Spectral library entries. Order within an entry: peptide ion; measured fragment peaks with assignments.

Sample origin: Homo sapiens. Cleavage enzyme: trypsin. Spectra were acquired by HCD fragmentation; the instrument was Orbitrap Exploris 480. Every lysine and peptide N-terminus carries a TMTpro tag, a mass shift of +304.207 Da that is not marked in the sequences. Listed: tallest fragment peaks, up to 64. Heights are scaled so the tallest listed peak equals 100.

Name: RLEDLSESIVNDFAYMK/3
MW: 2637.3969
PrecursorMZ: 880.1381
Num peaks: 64
110.071 25
120.081 65 immonium F
136.076 33 immonium Y
155.082 17
158.093 9
175.119 29
201.124 12 int LS
205.032 10
212.103 11
226.663 10
227.102 10
230.170 32
233.181 16
235.108 10 int AY
258.091 21
305.214 34 tag ion
357.159 12
360.738 10
376.252 12
388.288 19
409.738 34 b4++
418.299 19
450.777 35
451.320 100 y1+
502.281 18
518.312 32
519.347 15
539.314 31
548.373 9
560.321 12
574.316 39 b7++
582.359 39 y2+
598.387 13
603.836 10
604.335 18
608.829 26 b8-H2O++
610.389 9
617.834 51 b8++
620.375 11
632.429 12
638.382 37
651.373 16
652.398 11
660.381 14
665.368 11 b9-H2O++
674.379 12 b9++
674.877 20
685.420 26
724.411 11
745.424 32 y3+
746.472 66
749.420 13
816.459 22 y4+
818.471 25 b4+
838.444 35 b12++
938.562 16
963.528 12 y5+
1003.559 17
1035.616 30
1206.664 10 a8+
1234.659 26 b8+
1319.754 20 a9+
1347.749 15 b9+
2468.948 16
Estimated confidence: 0.98

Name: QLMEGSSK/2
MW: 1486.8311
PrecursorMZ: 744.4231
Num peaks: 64
110.071 41
112.051 17
115.087 14
120.081 18
136.076 48
138.055 13
152.057 11
158.092 10
169.061 10
169.097 11
171.077 11
175.119 40
177.070 10
181.097 11
186.087 17
205.065 16
220.734 9
220.998 12
226.668 27
230.170 76
232.177 10
233.181 21
239.114 11
300.101 10
305.214 85 tag ion
319.155 9
319.169 36
323.225 21
348.256 23
350.105 10
376.288 10
388.289 35
392.186 16
392.686 100
405.279 17 a1+
428.205 23
433.272 53 b1+
451.320 36 y1+
452.250 10
457.187 11
490.237 10
538.351 18 y2+
546.356 29 b2+
552.366 10
625.383 10 y3+
637.331 36
677.397 17 b3+
682.406 16 y4+
705.383 10
755.356 11
784.364 12
791.402 22
806.441 21 b4+
827.407 18
855.404 29
905.450 12
922.438 14
942.488 13 y6+
1327.709 18
1330.710 12
1332.731 15
1333.717 14
1402.390 10
1411.002 9
Estimated confidence: 0.99

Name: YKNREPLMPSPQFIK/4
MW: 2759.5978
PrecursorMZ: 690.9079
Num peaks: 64
110.071 14
115.087 25
120.081 55 immonium F
136.076 10 immonium Y
157.097 7 int PS-CO
167.082 5 int PS-H2O
175.119 16
185.092 5 int PS
198.124 13 int PQ-CO
226.119 41 int PQ
230.170 23
233.165 6
233.181 10
272.172 12
305.215 26 tag ion
306.160 9
323.225 4
373.186 9 int PQF
388.288 15
411.264 4
436.255 6
450.317 4
451.320 100 y1+
460.281 5 y5-NH3++
494.641 9
503.973 6 b7+++
538.321 6
547.653 11 b8+++
564.315 4
564.404 49 y2+
580.004 4 b9+++
599.683 8
603.010 8
609.014 11 b10+++
633.363 5
641.872 6 b5-NH3++
650.386 6 b5++
711.472 43 y3+
730.420 4
734.384 10
740.905 6
741.458 14
746.943 5 b7-NH3++
755.455 16 b7++
806.978 11
812.462 6 b8-NH3++
820.974 30 b8++
822.509 10 y4-NH3+
835.459 4
839.529 5 y4+
869.502 4 b9++
899.018 14
904.013 10 b10-H2O++
913.016 19 b10++
936.580 6 y5+
1012.079 5
1025.573 8 b12++
1452.815 4
1457.833 4
1480.808 4
1485.827 5
1620.889 4
1625.908 4
1652.911 5
Estimated confidence: 0.99

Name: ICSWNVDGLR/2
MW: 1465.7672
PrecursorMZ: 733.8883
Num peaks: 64
110.071 13
112.087 6 immonium R-NH3
115.087 5
116.071 6
120.081 11
136.076 7
143.118 7 int GL-CO
158.093 12 y1-NH3+
159.092 10 immonium W
171.113 4 int GL
175.119 46 y1+
227.103 2
230.170 14
231.098 4
232.141 7
232.177 2
233.180 5
258.108 3
271.177 3 y2-NH3+
288.203 3 y2+
301.129 3 int WN
305.215 20 tag ion
310.188 6
323.225 4
328.199 5 y3-NH3+
345.225 100 y3+
388.288 5
390.304 9 a1+
392.247 2
404.283 3
418.299 15 b1+
435.289 4
443.225 4 y4-NH3+
451.320 10
460.251 4 y4+
491.171 3 int CSWN
508.342 2
521.308 4 b2+
531.383 4
559.320 2 y5+
608.339 8 b3+
634.332 3
635.338 4
656.336 3 y6-NH3+
662.425 3
673.363 2 y6+
766.422 3 a4+
794.420 4 b4+
859.442 2 y7+
908.461 7 b5+
946.473 3 y8+
1049.484 6 y9+
1122.555 3 b7+
1237.607 3
1288.615 5
1291.625 3
1293.625 3
1294.631 5
1304.726 2
1305.632 10
1306.636 24
1309.643 14
1310.648 14
1311.652 22
Estimated confidence: 0.99

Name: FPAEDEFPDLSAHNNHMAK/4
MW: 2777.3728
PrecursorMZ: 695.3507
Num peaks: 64
110.071 35 immonium H
116.071 4
120.081 100 immonium F
136.076 7
141.102 4 int PA-CO
159.092 7
169.097 6 int PA
175.119 13
185.092 7 int PD-CO
201.124 4 int LS
213.087 20 int PD
217.082 3 int ED-CO
227.066 6 int ED-H2O
230.170 23
233.180 9
245.077 12 int ED
252.109 5 int HN
275.171 4
298.140 6 int PAE
305.215 27 tag ion
323.225 5
366.152 4 int HNN
388.288 12
413.167 14 int PAED
424.288 15 a1+
451.282 4
451.320 27 y1+
452.283 82 b1+
508.342 4
518.836 7
522.357 23 y2+
548.373 8
549.337 3 b2+
571.865 3
578.305 4 y7++
584.357 5
592.381 4 a3+
593.305 5
605.321 5
620.373 25 b3+
630.341 8
653.398 16 y3+
657.340 4 y9++
713.880 6 y10++
718.405 5
735.344 4
749.417 12 b4+
761.439 4
790.459 7 y4+
819.921 9 y12++
840.480 4
864.442 27 b5+
904.501 5 y5+
961.974 4
962.973 6
964.483 6
965.488 10 a6+
986.443 4
993.485 21 b6+
1018.542 5 y6+
1230.628 6
1233.628 3
1235.651 6
1236.651 9
Estimated confidence: 0.99